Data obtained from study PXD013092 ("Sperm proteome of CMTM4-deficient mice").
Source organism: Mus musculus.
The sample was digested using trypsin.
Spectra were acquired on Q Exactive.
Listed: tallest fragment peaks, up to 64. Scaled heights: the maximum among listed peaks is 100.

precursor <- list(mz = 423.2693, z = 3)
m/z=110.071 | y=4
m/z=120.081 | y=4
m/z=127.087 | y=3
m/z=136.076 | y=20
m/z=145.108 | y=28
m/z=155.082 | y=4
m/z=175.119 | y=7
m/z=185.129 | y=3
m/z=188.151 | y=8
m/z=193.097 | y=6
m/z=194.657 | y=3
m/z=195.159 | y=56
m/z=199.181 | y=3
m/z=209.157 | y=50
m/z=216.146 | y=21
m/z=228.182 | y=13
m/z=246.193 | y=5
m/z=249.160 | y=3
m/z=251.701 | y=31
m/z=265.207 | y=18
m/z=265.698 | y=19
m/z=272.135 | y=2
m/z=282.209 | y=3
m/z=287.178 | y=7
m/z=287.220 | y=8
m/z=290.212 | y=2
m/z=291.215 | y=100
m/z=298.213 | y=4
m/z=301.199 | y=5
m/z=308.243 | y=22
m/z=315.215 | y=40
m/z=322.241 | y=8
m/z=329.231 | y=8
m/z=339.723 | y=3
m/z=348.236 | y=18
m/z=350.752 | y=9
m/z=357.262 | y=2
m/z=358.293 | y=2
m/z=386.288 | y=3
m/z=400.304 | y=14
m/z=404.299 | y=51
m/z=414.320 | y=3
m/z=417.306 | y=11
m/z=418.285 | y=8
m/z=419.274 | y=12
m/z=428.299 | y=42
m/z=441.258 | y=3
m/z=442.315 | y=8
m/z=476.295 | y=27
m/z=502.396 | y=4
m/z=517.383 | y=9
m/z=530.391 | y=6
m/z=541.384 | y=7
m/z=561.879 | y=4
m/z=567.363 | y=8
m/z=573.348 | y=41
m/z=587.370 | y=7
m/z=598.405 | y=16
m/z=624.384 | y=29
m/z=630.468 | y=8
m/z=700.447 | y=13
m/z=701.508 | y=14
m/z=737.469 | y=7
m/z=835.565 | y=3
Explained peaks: 291.215 [y1], 428.299 [b3], 573.348 [y5], 315.215 [b2], 145.108 [tag ion], 476.295 [y4], 216.146 [b1], 348.236 [y2], 598.405 [b5], 400.304 [a3], 419.274 [y3], 287.220 [a2], 188.151 [a1], 541.384 [b4], 287.178 [y5++]
Hits:
* (itraq4)-AVLLGPPGAGK(itraq4) [99%]
Elemental formula: C53[13C]6H102N14[15N]2O14; Precursor error: -3.4 ppm; Intensity explained: 43%; Bond coverage: 10 of 10; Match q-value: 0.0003; Order not shown by the fragments: none